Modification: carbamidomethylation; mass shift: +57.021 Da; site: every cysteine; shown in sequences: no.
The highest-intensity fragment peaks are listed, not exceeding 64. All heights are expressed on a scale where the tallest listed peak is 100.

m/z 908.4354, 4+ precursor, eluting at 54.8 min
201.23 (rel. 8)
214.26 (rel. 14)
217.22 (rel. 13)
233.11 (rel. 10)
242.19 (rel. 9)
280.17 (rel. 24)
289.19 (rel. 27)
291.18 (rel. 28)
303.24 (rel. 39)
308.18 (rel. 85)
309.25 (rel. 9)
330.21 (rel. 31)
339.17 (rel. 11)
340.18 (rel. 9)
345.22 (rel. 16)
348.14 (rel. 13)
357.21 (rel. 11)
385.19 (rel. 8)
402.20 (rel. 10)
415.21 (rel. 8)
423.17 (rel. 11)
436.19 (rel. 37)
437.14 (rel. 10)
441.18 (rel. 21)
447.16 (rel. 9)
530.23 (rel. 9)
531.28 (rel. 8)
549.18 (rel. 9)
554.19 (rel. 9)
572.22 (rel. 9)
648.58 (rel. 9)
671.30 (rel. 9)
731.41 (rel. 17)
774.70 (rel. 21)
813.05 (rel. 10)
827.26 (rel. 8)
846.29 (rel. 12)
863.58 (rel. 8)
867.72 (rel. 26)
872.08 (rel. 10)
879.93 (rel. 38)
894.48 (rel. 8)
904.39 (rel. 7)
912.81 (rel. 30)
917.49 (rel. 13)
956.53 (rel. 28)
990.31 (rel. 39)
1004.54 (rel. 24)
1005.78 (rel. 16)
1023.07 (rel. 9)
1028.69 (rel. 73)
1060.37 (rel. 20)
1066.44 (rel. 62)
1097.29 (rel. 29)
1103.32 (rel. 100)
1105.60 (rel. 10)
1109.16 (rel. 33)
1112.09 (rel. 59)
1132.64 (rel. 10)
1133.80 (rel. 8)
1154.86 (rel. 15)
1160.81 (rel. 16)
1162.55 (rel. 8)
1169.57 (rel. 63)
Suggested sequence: FCQLDTMVTVVDANRFWHDYQSGESLLDRK
Estimated confidence: 99%
Precursor mass error: +2.6 ppm; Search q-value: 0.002; Organism: Bacillus subtilis; Precursor neutral mass: 3629.712 Da; Order not fixed by the main ion series: F1-C2, D5-M7, V8-V10, V11-D19, G23-E24, S25-D28, R29-K30
Fragment matches: a2 at 280.17; y2 at 303.24; b2 at 308.18; b3 at 436.19; b3 isotope at 437.14; b4 at 549.18; y11++ at 648.58; y6 at 731.41; y20+++ at 813.05; y23+++ at 912.81; y8 at 917.49; y9 at 1004.54; y10 at 1132.64; y10 isotope at 1133.80

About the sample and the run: The analysed material came from Bacillus subtilis subsp. subtilis NCIB 3610 = ATCC 6051 = DSM 10. Experimental condition: strain: NCIB 3610; material: pellicle biofilm cells; time: 32 h. The digesting enzyme was trypsin. Fragmentation was carried out by HCD. Fragment m/z values are accurate only to about 0.5.